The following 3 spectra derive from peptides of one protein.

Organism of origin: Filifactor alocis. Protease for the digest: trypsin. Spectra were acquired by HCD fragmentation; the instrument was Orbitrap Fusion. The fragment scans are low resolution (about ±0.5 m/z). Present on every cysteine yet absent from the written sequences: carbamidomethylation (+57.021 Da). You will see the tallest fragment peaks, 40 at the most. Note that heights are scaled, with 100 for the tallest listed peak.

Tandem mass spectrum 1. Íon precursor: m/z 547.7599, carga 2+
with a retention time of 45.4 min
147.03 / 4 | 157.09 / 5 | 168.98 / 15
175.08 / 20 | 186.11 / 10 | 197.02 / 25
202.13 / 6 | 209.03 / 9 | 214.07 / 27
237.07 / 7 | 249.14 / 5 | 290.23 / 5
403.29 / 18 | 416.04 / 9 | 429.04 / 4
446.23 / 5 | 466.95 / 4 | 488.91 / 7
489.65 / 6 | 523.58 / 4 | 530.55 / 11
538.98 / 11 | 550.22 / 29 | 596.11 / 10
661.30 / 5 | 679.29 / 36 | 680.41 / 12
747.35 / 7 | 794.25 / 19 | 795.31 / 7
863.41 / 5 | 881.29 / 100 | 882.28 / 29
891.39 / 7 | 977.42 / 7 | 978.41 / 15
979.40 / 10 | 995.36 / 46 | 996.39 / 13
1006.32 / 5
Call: VNSDEFIDR
Estimated probability: 99%
Other possibilities: none
Ion assignments: y1-H2O+ (157.09), y1+ (175.08), a2+ (186.11), b2-NH3+ (197.02), b2+ (214.07), y2+ (290.23), y3+ (403.29), b4+ (416.04), p-H2O++ (538.98), y4+ (550.22), y5-H2O+ (661.30), y5+ (679.29), y5+ isotope (680.41), y6+ (794.25), y6+ isotope (795.31), y7-H2O+ (863.41), y7+ (881.29), y7+ isotope (882.28), y8-H2O+ (977.42), y8-NH3+ (978.41), y8-NH3+ isotope (979.40), y8+ (995.36), y8+ isotope (996.39)

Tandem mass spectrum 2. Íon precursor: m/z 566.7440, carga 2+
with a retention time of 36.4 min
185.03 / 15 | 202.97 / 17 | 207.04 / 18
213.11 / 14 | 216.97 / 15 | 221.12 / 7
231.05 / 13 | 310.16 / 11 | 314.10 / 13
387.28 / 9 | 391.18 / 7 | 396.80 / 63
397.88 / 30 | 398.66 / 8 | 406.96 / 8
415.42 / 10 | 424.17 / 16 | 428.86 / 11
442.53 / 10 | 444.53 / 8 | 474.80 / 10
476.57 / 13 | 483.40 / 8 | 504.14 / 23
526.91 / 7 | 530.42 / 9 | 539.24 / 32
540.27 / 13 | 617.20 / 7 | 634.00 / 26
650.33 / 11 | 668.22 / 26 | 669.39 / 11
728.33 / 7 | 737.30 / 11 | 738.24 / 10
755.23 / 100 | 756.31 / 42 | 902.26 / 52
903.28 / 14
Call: ETFSEDNYK
Estimated probability: 99%
Other possibilities: none
Ion assignments: a2+ (202.97), b2-H2O+ (213.11), b2+ (231.05), y2+ (310.16), y3+ (424.17), y4+ (539.24), y4+ isotope (540.27), y5+ (668.22), y5+ isotope (669.39), y6-H2O+ (737.30), y6+ (755.23), y6+ isotope (756.31), y7+ (902.26), y7+ isotope (903.28)

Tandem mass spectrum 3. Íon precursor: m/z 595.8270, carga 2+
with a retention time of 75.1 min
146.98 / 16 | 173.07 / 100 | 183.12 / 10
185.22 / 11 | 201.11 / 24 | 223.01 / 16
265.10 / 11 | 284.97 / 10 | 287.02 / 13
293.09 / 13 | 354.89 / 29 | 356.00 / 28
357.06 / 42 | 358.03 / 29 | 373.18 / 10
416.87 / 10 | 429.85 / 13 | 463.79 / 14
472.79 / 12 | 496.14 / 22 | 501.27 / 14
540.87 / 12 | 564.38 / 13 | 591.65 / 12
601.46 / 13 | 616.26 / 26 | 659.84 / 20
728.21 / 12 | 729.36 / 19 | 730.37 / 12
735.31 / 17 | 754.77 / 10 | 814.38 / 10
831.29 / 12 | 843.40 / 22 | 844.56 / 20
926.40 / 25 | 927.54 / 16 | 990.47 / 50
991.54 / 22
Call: TVM[Oxidation]NLDQILK
Estimated probability: 99%
Other possibilities: none
Ion assignments: y1+ (146.98), a2+ (173.07), b2-H2O+ (183.12), b2+ (201.11), y3+ (373.18), y4+ (501.27), y5+ (616.26), y6+ (729.36), y7+ (843.40), y8+ (990.47), y8+ isotope (991.54)

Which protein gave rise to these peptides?
Copper amine oxidase-like N-terminal domain-containing protein (HMPREF0389_01643, D6GU53).

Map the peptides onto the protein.
VNSDEFIDR (219-227), TVMNLDQILK (235-244), ETFSEDNYK (293-301).

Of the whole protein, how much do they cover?
The protein has 467 residues and they cover 28 of them (6%).